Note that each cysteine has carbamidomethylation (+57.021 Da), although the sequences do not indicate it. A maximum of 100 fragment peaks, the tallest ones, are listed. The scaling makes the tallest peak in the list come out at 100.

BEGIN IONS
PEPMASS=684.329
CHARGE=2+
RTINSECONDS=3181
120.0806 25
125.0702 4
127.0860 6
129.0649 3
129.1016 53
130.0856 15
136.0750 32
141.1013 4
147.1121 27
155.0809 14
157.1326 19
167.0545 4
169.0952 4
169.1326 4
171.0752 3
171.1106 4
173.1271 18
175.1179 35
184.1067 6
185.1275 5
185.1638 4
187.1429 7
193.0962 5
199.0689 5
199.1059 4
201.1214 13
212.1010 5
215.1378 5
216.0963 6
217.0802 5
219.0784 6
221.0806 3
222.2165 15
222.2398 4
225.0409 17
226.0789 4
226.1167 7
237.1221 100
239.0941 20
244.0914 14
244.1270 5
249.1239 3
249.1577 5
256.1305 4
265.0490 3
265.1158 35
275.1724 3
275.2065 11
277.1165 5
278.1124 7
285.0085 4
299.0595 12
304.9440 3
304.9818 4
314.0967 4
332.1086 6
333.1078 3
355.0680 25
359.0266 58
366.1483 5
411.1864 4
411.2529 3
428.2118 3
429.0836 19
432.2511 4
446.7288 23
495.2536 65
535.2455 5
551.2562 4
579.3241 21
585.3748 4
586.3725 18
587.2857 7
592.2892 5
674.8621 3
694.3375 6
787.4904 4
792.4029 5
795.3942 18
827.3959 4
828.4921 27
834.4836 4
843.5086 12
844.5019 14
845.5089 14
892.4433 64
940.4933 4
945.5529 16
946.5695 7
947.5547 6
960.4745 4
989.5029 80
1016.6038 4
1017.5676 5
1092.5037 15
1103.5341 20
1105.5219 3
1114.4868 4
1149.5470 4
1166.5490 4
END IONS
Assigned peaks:
120.08 F immonium
136.08 Y immonium
171.11 internal-GL
175.12 y1
184.11 internal-NP-CO
199.07 internal-TD-H2O
199.11 internal-PT
212.10 internal-NP
217.08 internal-TD
237.12 a2
265.12 b2
278.11 internal-YN
411.19 internal-PPTD
432.25 y4
446.73 y8²⁺
495.25 y9²⁺
579.32 y5
694.34 y6
795.39 y7
892.44 y8
989.50 y9
1103.53 y10
Peptide: TYNPPTDFSGLR [0.99]
PTMs: none
Chemical formula: C61H90N16O20
Explained intensity: 45%
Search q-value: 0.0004
Measured neutral mass: 1366.643 Da

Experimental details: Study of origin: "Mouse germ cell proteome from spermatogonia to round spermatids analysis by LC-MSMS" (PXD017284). The sample originates from Mus musculus. Conditions of this sample: material: male germ cells; fraction: fraction 3. Protease used: trypsin. Instrument: Q Exactive HF (fragmentation by HCD).